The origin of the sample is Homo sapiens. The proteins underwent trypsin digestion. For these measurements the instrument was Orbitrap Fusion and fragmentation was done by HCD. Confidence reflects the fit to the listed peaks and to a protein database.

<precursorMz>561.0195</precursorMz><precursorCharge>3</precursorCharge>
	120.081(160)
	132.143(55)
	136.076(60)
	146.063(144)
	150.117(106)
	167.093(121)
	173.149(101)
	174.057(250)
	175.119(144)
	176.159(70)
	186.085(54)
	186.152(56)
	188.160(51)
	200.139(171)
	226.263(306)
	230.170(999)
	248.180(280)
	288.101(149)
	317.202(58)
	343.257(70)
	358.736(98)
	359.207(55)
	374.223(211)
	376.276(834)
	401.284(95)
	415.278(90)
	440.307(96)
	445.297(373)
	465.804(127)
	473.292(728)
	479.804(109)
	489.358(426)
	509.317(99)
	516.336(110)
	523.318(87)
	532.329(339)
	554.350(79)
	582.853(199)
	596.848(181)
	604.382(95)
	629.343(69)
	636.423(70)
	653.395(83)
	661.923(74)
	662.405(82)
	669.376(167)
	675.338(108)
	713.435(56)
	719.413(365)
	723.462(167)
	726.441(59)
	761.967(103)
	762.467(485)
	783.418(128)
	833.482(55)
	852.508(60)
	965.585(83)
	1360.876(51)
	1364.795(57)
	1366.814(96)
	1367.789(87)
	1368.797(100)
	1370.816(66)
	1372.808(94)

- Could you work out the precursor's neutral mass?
  Take the m/z, subtract 1.00728, multiply what remains by 3, and you get 1680.037 Da.

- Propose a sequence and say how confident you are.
  [TMT6plex]-EK[TMT6plex]LESFIK[TMT6plex]
Match confidence: 99%

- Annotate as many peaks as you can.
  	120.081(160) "Imm-F"
	132.143(55) "?"
	136.076(60) "?"
	146.063(144) "?"
	150.117(106) "?"
	167.093(121) "?"
	173.149(101) "?"
	174.057(250) "?"
	175.119(144) "?"
	176.159(70) "?"
	186.085(54) "?"
	186.152(56) "?"
	188.160(51) "?"
	200.139(171) "?"
	226.263(306) "?"
	230.170(999) "intact tag"
	248.180(280) "?"
	288.101(149) "?"
	317.202(58) "?"
	343.257(70) "?"
	358.736(98) "b2^2"
	359.207(55) "b1"
	374.223(211) "?"
	376.276(834) "y1"
	401.284(95) "?"
	415.278(90) "b3^2"
	440.307(96) "?"
	445.297(373) "?"
	465.804(127) "?"
	473.292(728) "?"
	479.804(109) "b4^2"
	489.358(426) "y2"
	509.317(99) "?"
	516.336(110) "?"
	523.318(87) "b5^2"
	532.329(339) "?"
	554.350(79) "?"
	582.853(199) "?"
	596.848(181) "b6^2"
	604.382(95) "?"
	629.343(69) "?"
	636.423(70) "y3"
	653.395(83) "b7^2"
	661.923(74) "y7^2"
	662.405(82) "?"
	669.376(167) "?"
	675.338(108) "?"
	713.435(56) "?"
	719.413(365) "?"
	723.462(167) "y4"
	726.441(59) "?"
	761.967(103) "?"
	762.467(485) "?"
	783.418(128) "?"
	833.482(55) "?"
	852.508(60) "y5"
	965.585(83) "y6"
	1360.876(51) "?"
	1364.795(57) "?"
	1366.814(96) "?"
	1367.789(87) "?"
	1368.797(100) "?"
	1370.816(66) "?"
	1372.808(94) "?"